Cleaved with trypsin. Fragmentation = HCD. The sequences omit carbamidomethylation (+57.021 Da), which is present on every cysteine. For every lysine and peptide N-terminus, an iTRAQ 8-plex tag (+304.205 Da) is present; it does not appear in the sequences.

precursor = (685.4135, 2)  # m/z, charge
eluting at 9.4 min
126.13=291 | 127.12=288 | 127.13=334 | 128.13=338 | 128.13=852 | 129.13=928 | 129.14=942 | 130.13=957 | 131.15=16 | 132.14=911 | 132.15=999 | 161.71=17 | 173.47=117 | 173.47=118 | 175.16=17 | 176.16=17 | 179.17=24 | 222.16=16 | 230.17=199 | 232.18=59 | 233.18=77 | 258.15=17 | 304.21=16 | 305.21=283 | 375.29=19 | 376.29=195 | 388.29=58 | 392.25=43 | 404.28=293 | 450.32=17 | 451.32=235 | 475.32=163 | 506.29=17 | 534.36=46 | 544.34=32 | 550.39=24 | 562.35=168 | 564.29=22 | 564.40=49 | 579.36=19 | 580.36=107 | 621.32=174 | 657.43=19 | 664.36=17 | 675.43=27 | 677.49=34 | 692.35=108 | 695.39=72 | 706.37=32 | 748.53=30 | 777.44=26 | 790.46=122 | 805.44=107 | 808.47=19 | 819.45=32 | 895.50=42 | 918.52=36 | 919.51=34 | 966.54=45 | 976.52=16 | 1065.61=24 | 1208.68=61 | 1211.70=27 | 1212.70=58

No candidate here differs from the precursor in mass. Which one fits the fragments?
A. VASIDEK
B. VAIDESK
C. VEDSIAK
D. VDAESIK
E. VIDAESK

Candidate A. b and y ions matched to peaks: 12 for A, 6 for B, 4 for C, 5 for D and 4 for E.

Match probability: 0.99
Assigned peaks: 451.32 is y1 +K; 580.36 is y2 +E; 695.39 is y3 +D; 808.47 is y4 +I; 895.50 is y5 +S; 966.54 is y6 +A; 404.28 is b1 +V; 475.32 is b2 +A; 562.35 is b3 +S; 675.43 is b4 +I; 790.46 is b5 +D; 919.51 is b6 +E; 544.34 is b3-H2O; 657.43 is b4-H2O; 376.29 is a1; 534.36 is a3; 305.21 is intact tag